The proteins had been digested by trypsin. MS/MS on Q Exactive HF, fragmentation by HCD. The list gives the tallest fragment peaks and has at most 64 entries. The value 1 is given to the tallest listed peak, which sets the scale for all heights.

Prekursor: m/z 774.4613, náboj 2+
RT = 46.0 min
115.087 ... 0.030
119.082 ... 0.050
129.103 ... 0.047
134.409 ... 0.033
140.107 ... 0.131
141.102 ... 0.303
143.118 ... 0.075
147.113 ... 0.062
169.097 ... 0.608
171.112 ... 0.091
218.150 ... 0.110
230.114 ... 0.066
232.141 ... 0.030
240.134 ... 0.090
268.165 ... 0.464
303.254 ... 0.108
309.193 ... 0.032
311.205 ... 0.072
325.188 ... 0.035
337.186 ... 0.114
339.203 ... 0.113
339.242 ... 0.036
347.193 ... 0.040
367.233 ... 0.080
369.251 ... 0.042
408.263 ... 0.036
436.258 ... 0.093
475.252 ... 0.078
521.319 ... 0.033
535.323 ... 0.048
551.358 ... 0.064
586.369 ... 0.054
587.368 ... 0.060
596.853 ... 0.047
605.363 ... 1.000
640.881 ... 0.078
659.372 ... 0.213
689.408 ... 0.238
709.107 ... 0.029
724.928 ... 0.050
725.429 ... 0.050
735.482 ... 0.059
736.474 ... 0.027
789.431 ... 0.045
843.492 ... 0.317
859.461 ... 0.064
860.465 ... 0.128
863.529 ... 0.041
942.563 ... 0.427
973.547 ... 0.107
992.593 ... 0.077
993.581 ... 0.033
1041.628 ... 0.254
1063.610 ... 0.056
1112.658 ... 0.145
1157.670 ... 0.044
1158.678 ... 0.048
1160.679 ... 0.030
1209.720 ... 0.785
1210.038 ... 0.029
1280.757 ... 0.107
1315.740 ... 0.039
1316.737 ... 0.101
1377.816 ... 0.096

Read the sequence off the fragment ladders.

The precursor has m/z 774.4613 and charge 2+, which gives a neutral mass of 1546.908 Da.

y series, C-terminal residue first, counted from water plus a proton (19.018):
y1 147.113: +128.095 = K
y2 218.150: +71.037 = A
y3 347.193: +129.043 = E
y4 475.252: +128.059 = Q
y ion 659.372: +184.120 = tentatively A + L/I, order unknown
y ion 843.492: +184.120 = tentatively A + L/I, order unknown
y ion 942.563: +99.071 = V
y ion 1041.628: +99.065 = V
y ion 1112.658: +71.030 = A
y ion 1209.720: +97.062 = P
y ion 1280.757: +71.037 = A
y ion 1377.816: +97.059 = P
Spacing between the final y ion and MH+: 170.10 = tentatively A + V, or G + L/I, order unknown

b ladder, starting at 1.007 for a proton, read from the N-terminus:
b2 171.112: +170.105 = tentatively A + V, or G + L/I, order unknown
b3 268.165: +97.053 = P
b4 339.203: +71.038 = A
b5 436.258: +97.055 = P

The steps fix [170.105]PAPAVV[184.120][184.120]QEAK, where a mass stands for residues that they leave open.

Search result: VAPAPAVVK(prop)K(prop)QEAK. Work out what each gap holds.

170.105: VA, 170.106 by calculation
184.120: K(prop), 184.121 by calculation
184.120: K(prop), 184.121 by calculation
Peptide mass: 1546.908 Da (calculated).

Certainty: 90%
Identified fragments:
147.113  y1
218.150  y2
347.193  y3
475.252  y4
659.372  y5
843.492  y6
942.563  y7
1041.628  y8
521.319  y8²⁺
1112.658  y9
1209.720  y10
605.363  y10²⁺
1280.757  y11
640.881  y11²⁺
1377.816  y12
689.408  y12²⁺
724.928  y13²⁺
171.112  b2
268.165  b3
339.203  b4
436.258  b5
129.103  y1-H2O
596.853  y10-NH3²⁺
143.118  a2
311.205  a4
408.263  a5
141.102  internal AP-CO
169.097  internal AP
240.134  internal APA
337.186  internal APAP
367.233  internal PAVV
369.251  internal K(prop)K(prop)
535.323  internal PAPAVV
551.358  internal PAVVK(prop)
725.429  y13²⁺ isotope